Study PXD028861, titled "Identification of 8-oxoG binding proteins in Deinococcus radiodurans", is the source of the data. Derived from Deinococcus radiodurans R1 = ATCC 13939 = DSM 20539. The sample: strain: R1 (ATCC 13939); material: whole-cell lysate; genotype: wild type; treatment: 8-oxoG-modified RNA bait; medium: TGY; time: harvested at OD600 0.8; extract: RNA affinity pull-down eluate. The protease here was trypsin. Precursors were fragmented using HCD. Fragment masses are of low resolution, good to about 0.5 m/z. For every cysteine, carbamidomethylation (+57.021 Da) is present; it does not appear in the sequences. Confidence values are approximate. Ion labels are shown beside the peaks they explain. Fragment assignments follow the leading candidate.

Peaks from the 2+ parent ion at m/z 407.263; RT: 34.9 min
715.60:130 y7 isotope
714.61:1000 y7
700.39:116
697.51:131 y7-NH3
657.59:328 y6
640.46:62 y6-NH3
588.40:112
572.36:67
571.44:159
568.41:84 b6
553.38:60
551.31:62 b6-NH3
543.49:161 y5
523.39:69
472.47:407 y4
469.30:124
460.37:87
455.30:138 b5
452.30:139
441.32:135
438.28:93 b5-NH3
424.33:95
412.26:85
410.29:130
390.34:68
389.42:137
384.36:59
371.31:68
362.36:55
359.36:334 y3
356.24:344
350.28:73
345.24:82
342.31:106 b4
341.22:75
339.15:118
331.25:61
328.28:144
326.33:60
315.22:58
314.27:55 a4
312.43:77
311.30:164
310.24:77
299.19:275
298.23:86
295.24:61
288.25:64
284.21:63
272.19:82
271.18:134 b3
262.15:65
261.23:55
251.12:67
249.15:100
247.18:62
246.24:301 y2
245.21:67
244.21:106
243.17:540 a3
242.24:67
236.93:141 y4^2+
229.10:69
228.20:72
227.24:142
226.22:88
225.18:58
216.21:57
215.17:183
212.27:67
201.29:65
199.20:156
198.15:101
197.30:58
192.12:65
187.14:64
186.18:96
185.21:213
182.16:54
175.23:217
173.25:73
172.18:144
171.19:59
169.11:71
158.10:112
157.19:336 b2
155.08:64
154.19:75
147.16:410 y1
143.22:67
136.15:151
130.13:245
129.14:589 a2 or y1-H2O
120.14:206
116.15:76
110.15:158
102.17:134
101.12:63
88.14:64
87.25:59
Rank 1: VGNAILVK
Match probability: 99%
Alternatives: none close
Modifications: none
Chemical formula: C37H68N10O10
Calculated mass: 812.5120 Da
Matched intensity: 41%
Bond coverage: 7 of 7
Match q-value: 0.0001
Protein: Enolase (eno, Q9RR60)
Protein positions: 328-335
Measured neutral mass: 812.511 Da